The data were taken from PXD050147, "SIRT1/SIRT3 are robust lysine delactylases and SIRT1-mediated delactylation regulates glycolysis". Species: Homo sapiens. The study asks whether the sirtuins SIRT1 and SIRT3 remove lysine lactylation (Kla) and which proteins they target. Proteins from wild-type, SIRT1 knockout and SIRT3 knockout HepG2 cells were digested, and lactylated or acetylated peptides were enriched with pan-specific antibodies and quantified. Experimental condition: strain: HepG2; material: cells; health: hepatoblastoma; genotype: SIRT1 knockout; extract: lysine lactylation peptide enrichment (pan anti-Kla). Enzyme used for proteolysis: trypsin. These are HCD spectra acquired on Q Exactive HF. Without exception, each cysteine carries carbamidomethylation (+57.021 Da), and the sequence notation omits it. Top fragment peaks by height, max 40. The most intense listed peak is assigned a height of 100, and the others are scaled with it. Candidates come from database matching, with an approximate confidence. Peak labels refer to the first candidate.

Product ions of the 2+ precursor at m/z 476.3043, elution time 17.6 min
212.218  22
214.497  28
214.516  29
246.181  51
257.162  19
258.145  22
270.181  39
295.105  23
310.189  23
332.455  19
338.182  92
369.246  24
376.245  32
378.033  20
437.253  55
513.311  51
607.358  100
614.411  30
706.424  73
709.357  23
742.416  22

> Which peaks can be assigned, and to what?
y2: 246.181
y7²⁺: 376.245
b2: 338.182
b3: 437.253
b5: 607.358
b6: 706.424
a2: 310.189
internal-VVA: 270.181

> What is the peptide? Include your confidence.
1) K[Lactyl]HVVAVVK - 90%

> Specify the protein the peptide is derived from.
DDB1- and CUL4-associated factor 13 (DCAF13, Q9NV06), residues 438 to 445.